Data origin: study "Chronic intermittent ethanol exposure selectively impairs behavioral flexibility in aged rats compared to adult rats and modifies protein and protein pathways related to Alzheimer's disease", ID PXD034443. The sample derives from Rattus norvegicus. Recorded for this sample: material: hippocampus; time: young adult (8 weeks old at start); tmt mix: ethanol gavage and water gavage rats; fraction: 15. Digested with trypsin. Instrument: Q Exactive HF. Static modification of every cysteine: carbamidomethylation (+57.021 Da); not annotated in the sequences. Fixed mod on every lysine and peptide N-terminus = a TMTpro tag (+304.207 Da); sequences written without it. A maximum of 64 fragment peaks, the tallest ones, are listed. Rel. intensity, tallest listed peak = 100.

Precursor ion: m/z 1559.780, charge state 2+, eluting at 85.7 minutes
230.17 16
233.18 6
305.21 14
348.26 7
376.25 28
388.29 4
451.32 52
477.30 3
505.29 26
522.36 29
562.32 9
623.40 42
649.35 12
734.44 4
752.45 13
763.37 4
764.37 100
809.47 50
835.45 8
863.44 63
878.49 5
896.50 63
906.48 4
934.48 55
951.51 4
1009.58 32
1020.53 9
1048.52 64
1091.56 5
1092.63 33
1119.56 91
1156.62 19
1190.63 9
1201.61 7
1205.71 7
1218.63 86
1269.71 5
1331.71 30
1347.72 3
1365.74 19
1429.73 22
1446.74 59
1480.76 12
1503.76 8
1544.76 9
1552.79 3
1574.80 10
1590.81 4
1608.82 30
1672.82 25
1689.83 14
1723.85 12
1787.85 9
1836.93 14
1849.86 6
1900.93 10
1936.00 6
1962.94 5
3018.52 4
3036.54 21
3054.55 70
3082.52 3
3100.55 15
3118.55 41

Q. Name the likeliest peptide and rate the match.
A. AEGSDVANAVLDGADCIM(ox)LSGETAK (confidence 99%)

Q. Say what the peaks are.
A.
305.21: cleaved tag
348.26: a1
376.25: b1
451.32: y1
477.30: a2
505.29: b2
522.36: y2
562.32: b3
623.40: y3
649.35: b4
734.44: y4-H2O
752.45: y4
764.37: b5
809.47: y5
835.45: a6
863.44: b6
878.49: y6-H2O
896.50: y6
906.48: a7
934.48: b7
1009.58: y7
1020.53: a8
1048.52: b8
1091.56: a9
1092.63: y8-CH4SO
1119.56: b9
1156.62: y8
1190.63: a10
1201.61: b10-NH3
1205.71: y9-CH4SO
1218.63: b10
1269.71: y9
1331.71: b11
1365.74: y10-CH4SO
1429.73: y10
1446.74: b12
1480.76: y11-CH4SO
1503.76: b13
1544.76: y11
1574.80: b14
1608.82: y13-CH4SO
1672.82: y13
1689.83: b15
1723.85: y14-CH4SO
1787.85: y14
1836.93: y15-CH4SO
1849.86: b16
1900.93: y15
1936.00: y16-CH4SO
1962.94: b17
3118.55: p

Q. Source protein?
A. Pyruvate kinase PKM (Pkm, P11980), residues 343 to 367; number of other genes with the same peptide: 3.

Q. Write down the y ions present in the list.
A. y1, y2, y3, y4, y5, y6, y7, y8, y9, y10, y11, y13, y14 and y15.